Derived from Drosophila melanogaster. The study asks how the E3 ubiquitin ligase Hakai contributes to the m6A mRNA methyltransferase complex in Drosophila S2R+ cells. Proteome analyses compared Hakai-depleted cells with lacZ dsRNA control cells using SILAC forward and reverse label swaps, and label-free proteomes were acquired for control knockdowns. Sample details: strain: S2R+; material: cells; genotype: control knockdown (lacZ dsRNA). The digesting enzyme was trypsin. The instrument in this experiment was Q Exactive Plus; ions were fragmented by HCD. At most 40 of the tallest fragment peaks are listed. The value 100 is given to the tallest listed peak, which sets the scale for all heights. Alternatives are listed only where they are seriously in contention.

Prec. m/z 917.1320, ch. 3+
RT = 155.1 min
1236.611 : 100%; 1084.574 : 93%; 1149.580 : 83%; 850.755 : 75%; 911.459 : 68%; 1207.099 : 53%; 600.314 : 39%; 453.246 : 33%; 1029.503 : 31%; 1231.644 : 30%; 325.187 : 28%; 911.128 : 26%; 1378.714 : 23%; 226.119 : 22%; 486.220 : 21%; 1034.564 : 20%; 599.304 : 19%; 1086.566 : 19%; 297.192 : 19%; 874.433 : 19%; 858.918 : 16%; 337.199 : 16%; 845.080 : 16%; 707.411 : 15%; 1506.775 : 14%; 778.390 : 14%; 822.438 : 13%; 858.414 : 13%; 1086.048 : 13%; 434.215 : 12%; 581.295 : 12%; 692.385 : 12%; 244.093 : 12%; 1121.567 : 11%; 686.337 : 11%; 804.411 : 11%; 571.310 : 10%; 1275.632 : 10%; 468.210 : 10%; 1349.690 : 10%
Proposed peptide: KAHNGALPRPWNEEDANSFLEVVR
Match probability: 0.90
Molecular formula: C121H185N37O37 | Monoisotopic mass: 2748.3732 Da | Backbone bonds with an ion: 7 of 23 | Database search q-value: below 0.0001 | Organism: Drosophila melanogaster | Measured neutral mass: 2748.374 Da | Residues the ladder does not order: N4-G5, P8-D15, A16-R24
Annotated peaks: 850.755 [y22+++]; 911.459 [parent-NH3+++]; 1207.099 [y21++]; 1029.503 [y17++]; 911.128 [parent-H2O+++]; 1034.564 [y9]; 874.433 [y23+++]; 858.918 [b15++ iso1]; 337.199 [b3]; 858.414 [b15++]; 1086.048 [y18++]; 434.215 [b4-NH3]; 692.385 [b7]; 1121.567 [y19++]; 1275.632 [y22++]